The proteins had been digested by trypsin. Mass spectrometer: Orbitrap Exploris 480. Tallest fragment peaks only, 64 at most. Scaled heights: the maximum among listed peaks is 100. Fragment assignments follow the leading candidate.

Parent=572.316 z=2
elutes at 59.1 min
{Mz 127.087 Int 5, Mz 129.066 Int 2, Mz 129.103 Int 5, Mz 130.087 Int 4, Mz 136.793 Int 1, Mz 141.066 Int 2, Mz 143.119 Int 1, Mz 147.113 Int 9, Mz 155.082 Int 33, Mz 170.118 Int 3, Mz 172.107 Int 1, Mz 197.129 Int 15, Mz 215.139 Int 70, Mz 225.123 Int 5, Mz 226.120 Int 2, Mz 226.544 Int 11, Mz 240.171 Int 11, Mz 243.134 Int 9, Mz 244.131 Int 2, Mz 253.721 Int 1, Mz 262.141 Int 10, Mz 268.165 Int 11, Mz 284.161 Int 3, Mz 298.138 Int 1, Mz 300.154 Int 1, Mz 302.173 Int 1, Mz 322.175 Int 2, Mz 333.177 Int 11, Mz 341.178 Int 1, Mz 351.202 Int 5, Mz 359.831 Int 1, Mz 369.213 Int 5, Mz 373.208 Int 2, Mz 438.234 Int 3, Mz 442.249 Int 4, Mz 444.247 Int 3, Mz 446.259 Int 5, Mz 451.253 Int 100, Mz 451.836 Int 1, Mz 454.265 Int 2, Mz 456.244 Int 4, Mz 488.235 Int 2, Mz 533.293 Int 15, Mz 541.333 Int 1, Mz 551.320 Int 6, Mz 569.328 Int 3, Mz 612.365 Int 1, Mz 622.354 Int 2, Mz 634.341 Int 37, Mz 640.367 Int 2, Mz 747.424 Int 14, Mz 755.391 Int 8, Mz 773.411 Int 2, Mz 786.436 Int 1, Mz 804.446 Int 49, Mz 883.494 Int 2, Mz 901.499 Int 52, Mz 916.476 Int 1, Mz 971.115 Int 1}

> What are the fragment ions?
147.113 [y1 +K] | 262.141 [y2 +D] | 333.177 [y3 +A] | 446.259 [y4 +I] | 533.293 [y5 +S] | 634.341 [y6 +T] | 747.424 [y7 +I] | 804.446 [y8 +G] | 901.499 [y9 +P] | 451.253 [y9²⁺] | 243.134 [b2 +EL] | 129.103 [y1-H2O] | 130.087 [y1-NH3] | 244.131 [y2-H2O] | 786.436 [y8-H2O] | 883.494 [y9-H2O] | 442.249 [y9-H2O²⁺] | 225.123 [b2-H2O] | 322.175 [b3-H2O] | 215.139 [a2] | 127.087 [int(PG-CO)] | 155.082 [int(PG)] | 268.165 [int(LPG)] | 284.161 [int(ITS-H2O)] | 300.154 [int(IAD)] | 302.173 [int(ITS)] | 369.213 [int(PGIT)] | 373.208 [int(TSIA)] | 456.244 [int(PGITS)] | 569.328 [int(PGITSI)]

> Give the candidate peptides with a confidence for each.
{"ELPGITSIADK": "99%"}

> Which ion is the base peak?
m/z 451.253 is assigned as y9²⁺, that is, the last 9 residues (PGITSIADK), charge 2+.